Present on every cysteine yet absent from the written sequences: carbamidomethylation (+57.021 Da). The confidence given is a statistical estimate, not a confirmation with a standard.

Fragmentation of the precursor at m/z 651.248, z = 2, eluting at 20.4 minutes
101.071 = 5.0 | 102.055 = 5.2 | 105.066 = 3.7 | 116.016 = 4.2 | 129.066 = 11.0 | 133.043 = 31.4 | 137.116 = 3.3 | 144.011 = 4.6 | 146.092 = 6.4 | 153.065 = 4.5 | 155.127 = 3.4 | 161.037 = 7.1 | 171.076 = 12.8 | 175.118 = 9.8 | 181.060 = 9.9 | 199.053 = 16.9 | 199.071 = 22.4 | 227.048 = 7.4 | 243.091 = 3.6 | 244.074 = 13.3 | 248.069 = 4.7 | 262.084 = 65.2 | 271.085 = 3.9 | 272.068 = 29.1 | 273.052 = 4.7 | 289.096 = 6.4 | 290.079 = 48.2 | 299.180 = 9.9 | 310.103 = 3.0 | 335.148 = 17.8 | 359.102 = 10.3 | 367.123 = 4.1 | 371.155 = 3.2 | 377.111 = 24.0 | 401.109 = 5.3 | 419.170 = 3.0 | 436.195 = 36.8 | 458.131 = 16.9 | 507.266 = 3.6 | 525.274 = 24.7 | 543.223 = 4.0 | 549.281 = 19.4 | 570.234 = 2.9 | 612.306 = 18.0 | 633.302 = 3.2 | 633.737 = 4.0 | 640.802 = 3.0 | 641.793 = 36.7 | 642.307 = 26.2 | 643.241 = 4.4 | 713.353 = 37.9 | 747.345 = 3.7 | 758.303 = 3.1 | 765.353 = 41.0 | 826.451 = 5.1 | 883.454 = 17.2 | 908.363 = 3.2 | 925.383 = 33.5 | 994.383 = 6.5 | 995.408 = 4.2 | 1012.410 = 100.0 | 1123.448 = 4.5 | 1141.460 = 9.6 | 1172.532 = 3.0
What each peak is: 102.06 = imm E, 133.04 = a1, 175.12 = y1, 248.07 = int(SC), 262.08 = a2, 272.07 = b2-H2O, 290.08 = b2, 335.15 = y2, 359.10 = b3-H2O, 377.11 = b3, 419.17 = y3-NH3, 436.20 = y3, 549.28 = y4, 633.30 = y5-NH3, 747.35 = y6-H2O, 765.35 = y6, 908.36 = y7-NH3, 925.38 = y7, 1012.41 = y8, 1123.45 = y9-H2O, 1141.46 = y9
First choice: CESCDTLTCR
Estimated confidence: very strong
Modifications: only the fixed ones
Theoretical neutral mass: 1300.4846 Da
Matched intensity: 56%
Backbone bonds with an ion: 8 of 9
Measured neutral mass: 1300.481 Da
Order not shown by the fragments: D5-T6

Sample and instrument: Sample origin: Homo sapiens. Sample conditions: extract: whole proteome; method: triplex SILAC (light/medium/heavy), basic reversed-phase fractionation, Q Exactive; silac mix: light lenalidomide 1 uM, medium lenalidomide 10 uM, heavy DMSO; fraction: 06. Fragment ions were generated by HCD.